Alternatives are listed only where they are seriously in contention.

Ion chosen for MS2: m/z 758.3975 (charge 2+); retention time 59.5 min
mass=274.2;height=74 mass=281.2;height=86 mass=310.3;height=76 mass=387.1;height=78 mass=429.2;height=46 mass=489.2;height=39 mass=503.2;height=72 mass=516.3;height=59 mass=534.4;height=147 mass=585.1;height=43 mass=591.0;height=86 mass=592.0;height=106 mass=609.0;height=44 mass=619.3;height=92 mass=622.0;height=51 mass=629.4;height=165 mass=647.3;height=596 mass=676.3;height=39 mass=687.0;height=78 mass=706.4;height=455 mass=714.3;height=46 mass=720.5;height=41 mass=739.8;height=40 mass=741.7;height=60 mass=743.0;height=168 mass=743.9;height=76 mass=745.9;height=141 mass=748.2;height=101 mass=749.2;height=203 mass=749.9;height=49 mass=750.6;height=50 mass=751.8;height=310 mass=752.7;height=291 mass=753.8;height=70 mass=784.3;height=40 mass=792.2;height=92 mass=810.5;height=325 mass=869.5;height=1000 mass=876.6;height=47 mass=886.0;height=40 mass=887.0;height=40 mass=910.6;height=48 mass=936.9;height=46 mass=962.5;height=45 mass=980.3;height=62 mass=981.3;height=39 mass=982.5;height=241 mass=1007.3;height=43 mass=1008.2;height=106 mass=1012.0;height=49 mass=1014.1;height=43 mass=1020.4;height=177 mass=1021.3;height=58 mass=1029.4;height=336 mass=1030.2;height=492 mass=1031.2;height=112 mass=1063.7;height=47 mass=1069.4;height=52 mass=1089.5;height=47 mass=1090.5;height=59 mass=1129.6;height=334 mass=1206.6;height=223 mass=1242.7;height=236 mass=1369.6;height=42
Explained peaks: b(2) at 274.2 | y(2) at 310.3 | b(3) at 387.1 | b(4)-H2O at 516.3 | b(4) at 534.4 | a(5) at 619.3 | y(10) 2+ at 622.0 | b(5)-H2O at 629.4 | b(5) at 647.3 | y(6) at 706.4 | precursor-H2O 2+ at 749.2 | b(6) at 810.5 | y(7) at 869.5 | y(8) at 982.5 | y(9) at 1129.6 | b(10) at 1206.6 | y(10) at 1242.7 | b(11) at 1369.6
Assignment: SWLFIYPEGIYK
P(correct): 50%
Other candidates: SWLFIYPEGLYK (50%)
Measured neutral mass: 1514.780 Da

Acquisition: Recorded for this sample: organism: Glycine max. Protease used: trypsin. Instrument: LTQ Orbitrap. Low-resolution MS/MS; allow 0.5 m/z on fragment masses.